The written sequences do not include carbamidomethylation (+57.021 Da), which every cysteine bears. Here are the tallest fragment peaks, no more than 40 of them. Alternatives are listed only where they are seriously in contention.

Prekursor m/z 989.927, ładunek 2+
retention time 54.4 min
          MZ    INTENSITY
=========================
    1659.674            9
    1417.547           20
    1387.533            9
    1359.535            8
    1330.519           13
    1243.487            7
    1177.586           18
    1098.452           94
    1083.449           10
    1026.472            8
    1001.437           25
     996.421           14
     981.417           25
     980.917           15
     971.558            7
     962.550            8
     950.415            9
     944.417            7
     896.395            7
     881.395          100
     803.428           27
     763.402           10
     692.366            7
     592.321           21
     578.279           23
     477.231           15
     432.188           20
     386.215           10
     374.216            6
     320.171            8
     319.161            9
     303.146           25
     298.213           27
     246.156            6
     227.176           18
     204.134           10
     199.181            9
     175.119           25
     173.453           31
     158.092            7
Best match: YREISSCSN(+0.98)CEAFQAR
Match confidence: 99%
Modifications: deamidation on N9
Calculated mass: 1977.8309 Da
Explained intensity: 62%
Cleavages seen: 11 of 15
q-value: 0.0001
Protein: Serine--tRNA ligase (serS, Q8RH11)
Residues: 345-360
Species: Fusobacterium nucleatum
Fragment assignments: 158.092 is y1-17 | 175.119 is y1 | 246.156 is y2 | 303.146 is b2-17 | 320.171 is b2 | 374.216 is y3 | 432.188 is b3-17 | 592.321 is y5 | 881.395 is y7 | 896.395 is b7 | 980.917 is precursor-18^2 | 981.417 is precursor-17^2 | 996.421 is y8 | 1083.449 is y9 | 1098.452 is b9 | 1243.487 is y10 | 1330.519 is y11 | 1359.535 is a11 | 1387.533 is b11 | 1417.547 is y12 | 1659.674 is y14

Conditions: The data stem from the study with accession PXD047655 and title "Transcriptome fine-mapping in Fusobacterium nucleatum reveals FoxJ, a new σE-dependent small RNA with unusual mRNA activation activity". Derived from Fusobacterium nucleatum subsp. nucleatum ATCC 23726. The sample: strain: ATCC 23726; material: cells; genome: NZ_CP028109.1. Digestion was done with trypsin. Instrument: Orbitrap Fusion; fragmentation: HCD.